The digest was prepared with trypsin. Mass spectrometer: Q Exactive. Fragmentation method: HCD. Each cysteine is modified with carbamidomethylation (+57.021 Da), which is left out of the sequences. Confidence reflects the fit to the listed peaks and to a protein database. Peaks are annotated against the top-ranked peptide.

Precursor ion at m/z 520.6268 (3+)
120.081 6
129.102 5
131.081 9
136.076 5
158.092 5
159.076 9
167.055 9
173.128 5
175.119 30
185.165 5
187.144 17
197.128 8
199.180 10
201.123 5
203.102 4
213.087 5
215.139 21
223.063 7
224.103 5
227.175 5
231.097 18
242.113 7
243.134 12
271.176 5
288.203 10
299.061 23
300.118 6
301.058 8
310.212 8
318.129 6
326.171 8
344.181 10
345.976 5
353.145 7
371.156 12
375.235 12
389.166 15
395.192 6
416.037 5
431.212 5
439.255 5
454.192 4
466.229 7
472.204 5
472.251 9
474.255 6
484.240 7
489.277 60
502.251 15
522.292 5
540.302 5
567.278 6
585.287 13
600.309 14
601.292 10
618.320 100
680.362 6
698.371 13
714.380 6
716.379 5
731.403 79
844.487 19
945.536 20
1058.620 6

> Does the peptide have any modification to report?
No modifications to list.

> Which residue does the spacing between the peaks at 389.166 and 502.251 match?
Subtraction gives 113.085, which matches the residue mass of leucine or isoleucine (L/I) (113.084).

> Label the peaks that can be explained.
y(1) +R at 175.119, y(2) +I at 288.203, y(3) +S at 375.235, y(4) +N at 489.277, y(5) +E at 618.320, y(6) +I at 731.403, y(7) +I at 844.487, y(8) +T at 945.536, y(9) +I at 1058.620, b(2) +AS at 159.076, b(4) +TE at 389.166, b(5) +I at 502.251, b(7) +IT at 716.379, y(1)-NH3 at 158.092, y(2)-NH3 at 271.176, y(4)-NH3 at 472.251, y(5)-H2O at 600.309, y(5)-NH3 at 601.292, y(6)-NH3 at 714.380, b(3)-H2O at 242.113, b(4)-H2O at 371.156, b(5)-H2O at 484.240, b(7)-H2O at 698.371, a(2) at 131.081, a(5) at 474.255, int(SI-CO) at 173.128, int(IT-CO) at 187.144, int(IT-H2O) at 197.128, int(II-CO) at 199.180, int(SI) at 201.123, int(TE-CO) at 203.102, int(TE-H2O) at 213.087, int(IT) at 215.139, int(II) at 227.175, int(TE) at 231.097, int(EI) at 243.134, int(STE-H2O) at 300.118, int(STE) at 318.129, int(TEI-H2O) at 326.171, int(TEI) at 344.181, int(STEI) at 431.212

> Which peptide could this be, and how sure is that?
ASTEIITIIENSIR
Posterior probability: 99%

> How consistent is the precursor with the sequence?
The mass error is +1.2 ppm, as the calculated m/z is 520.6262.

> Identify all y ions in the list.
y1, y2, y3, y4, y5, y6, y7, y8 and y9.

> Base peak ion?
The peak at m/z 618.320 is assigned to y(5), which represents the last 5 residues (ENSIR), charge 1+.